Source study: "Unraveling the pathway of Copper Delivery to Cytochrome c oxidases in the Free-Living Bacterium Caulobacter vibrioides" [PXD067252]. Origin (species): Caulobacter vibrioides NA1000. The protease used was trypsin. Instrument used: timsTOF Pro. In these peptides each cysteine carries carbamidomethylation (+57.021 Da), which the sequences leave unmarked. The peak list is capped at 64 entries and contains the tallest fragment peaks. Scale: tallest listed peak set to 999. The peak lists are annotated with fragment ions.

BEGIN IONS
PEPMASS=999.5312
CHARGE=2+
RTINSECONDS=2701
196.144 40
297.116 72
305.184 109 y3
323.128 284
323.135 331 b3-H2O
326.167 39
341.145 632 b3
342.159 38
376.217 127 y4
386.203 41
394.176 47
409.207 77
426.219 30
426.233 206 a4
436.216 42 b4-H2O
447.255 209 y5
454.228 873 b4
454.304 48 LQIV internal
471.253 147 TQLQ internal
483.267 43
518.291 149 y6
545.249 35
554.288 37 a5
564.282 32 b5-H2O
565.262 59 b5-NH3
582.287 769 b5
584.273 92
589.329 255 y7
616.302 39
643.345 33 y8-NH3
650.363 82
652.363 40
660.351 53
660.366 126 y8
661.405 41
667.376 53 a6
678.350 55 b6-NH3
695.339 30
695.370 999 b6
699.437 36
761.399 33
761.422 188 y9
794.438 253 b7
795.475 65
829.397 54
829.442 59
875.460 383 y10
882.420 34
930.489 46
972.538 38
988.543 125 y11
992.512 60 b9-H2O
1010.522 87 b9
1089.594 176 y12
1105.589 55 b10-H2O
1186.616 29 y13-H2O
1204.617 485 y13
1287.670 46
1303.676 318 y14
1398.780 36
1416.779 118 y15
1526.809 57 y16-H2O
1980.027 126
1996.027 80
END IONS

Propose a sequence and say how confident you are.
[Gln->pyro-Glu]-QTQLQIVDTLNTAAAAAGTK (secure, 99%)

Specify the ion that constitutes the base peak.
The signal at m/z 695.370 is annotated b6: the first 6 residues (QTQLQI), charge 1+.

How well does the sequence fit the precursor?
A theoretical m/z of 999.5287 puts the error at +2.5 ppm.

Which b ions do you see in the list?
b3, b4, b5, b6, b7 and b9.

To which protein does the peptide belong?
Uncharacterized protein (CCNA_00398, A0A0H3C6R0), residues 208 to 227.